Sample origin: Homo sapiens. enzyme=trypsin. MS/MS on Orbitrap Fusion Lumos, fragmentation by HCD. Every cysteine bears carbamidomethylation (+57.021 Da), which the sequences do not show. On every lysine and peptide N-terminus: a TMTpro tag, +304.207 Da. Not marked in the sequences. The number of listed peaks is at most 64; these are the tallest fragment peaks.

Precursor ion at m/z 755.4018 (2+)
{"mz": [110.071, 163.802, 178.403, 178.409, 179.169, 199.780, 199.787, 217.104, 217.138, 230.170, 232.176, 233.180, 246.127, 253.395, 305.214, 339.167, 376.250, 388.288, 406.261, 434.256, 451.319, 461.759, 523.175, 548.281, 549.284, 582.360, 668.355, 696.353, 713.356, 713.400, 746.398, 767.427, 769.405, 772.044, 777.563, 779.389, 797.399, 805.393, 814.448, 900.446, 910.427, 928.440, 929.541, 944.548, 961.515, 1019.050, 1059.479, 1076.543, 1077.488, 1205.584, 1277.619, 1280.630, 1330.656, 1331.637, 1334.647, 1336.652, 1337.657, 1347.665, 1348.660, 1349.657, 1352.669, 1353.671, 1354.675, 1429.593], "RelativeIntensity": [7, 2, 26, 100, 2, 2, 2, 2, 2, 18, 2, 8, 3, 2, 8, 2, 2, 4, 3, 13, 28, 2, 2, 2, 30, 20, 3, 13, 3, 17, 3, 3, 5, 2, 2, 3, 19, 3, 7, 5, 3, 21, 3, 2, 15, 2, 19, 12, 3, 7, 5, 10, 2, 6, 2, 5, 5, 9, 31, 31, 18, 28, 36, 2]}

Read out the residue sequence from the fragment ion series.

The precursor is at m/z 755.4018, its charge is 2+, and its neutral mass is 1508.789 Da.

The y series is read from the C-terminus and starts from water plus a proton (19.018):
y1 451.319: +432.301 = K(+304.21)
y2 582.360: +131.041 = M
y3 713.400: +131.040 = M
y4 814.448: +101.048 = T
y5 961.515: +147.067 = F
y6 1076.543: +115.028 = D
Difference between MH+ and the last y ion: 433.25 = E with the terminal +304.21

Series: b; read from: N-terminus; start: a proton (1.007):
b1 434.256: +433.249 = E with the terminal +304.21
b2 549.284: +115.028 = D
b3 696.353: +147.069 = F
b4 797.399: +101.046 = T
b5 928.440: +131.041 = M
b6 1059.479: +131.039 = M
Subtracting water and the last b ion from MH+: 432.31 = K(+304.21)

The matched peptide is EDFTMMK, calculated mass 1508.786 Da.

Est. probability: 0.99
Peak annotations:
mz,ion
305.21,cleaved tag
406.26,a1
434.26,b1
451.32,y1
549.28,b2
582.36,y2
668.36,a3
696.35,b3
713.40,y3
746.40,precursor-18^2
769.41,a4
779.39,b4-18
797.40,b4
814.45,y4
900.45,a5
910.43,b5-18
928.44,b5
961.52,y5
1059.48,b6
1076.54,y6